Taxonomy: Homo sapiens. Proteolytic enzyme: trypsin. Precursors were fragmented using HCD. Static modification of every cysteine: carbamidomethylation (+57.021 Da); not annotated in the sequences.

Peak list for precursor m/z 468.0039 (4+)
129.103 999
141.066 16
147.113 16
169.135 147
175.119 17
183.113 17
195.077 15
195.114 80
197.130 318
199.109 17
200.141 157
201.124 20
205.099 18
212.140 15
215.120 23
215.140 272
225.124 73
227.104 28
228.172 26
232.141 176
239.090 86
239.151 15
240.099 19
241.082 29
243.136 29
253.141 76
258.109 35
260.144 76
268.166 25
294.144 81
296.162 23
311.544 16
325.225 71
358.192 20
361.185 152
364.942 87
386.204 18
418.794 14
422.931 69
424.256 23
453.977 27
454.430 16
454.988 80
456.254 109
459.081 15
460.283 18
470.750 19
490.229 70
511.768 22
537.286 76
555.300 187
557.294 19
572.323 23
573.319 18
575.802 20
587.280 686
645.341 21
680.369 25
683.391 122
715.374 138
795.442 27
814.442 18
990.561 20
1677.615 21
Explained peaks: 175.119 (y1), 232.141 (y2), 361.185 (y3), 490.229 (y4), 587.280 (y5), 294.144 (y5²⁺), 715.374 (y6), 358.192 (y6²⁺), 814.442 (y7), 456.254 (y8²⁺), 243.136 (b2), 511.768 (y9-H2O²⁺), 575.802 (y10-H2O²⁺), 225.124 (b2-H2O), 296.162 (b3-H2O), 424.256 (b4-H2O), 555.300 (b5-H2O), 683.391 (b6-H2O), 470.750 (b8-H2O²⁺), 215.140 (a2), 169.135 (PV-CO internal), 197.130 (PV internal), 199.109 (EP-CO internal), 200.141 (AK internal), 227.104 (EP internal), 228.172 (VK internal), 240.099 (QE-H2O internal), 258.109 (QE internal), 260.144 (KM internal), 325.225 (PVK internal), 386.204 (KQE internal), 680.369 (PVKPEE internal)
Shortlist: {"ELAKMKQEPVKPEEGR": "99%"}
Modified residues: none
Chemical formula: C80H137N23O26S
Theoretical neutral mass: 1867.9826 Da
Mass error: +2.1 ppm
Bond coverage: 9 of 15
Precursor neutral mass: 1867.986 Da